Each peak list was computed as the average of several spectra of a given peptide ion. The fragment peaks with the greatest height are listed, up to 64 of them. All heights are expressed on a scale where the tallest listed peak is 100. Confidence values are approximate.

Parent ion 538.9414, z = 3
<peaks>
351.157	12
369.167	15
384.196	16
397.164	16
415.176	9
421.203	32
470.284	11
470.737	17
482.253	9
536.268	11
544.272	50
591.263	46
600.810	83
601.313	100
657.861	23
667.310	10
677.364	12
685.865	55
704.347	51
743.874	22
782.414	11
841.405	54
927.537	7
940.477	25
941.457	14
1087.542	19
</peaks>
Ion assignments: y4 at 591.26, y5 +L at 704.35, y6 +H at 841.41, y6^2+ at 421.20, y7 +V at 940.48, y7^2+ at 470.74, y8 +F at 1087.54, y8^2+ at 544.27, y9^2+ +L at 600.81, y11^2+ +GL at 685.87, b4 at 415.18, b4-H2O at 397.16, internal FVH at 384.20, y9^2+ iso1 at 601.31
Likeliest peptide: EDGLLFVHLFC[+57.0215]HK - 99%
Chemical formula: C75H111N19O19S
Calculated mass: 1613.8024 Da
Bonds covered: 7 of 12
Order not fixed by the main ion series: E1-D2, G3-L4, F10-K13

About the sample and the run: Derived from Zea mays. Fragmentation = CID.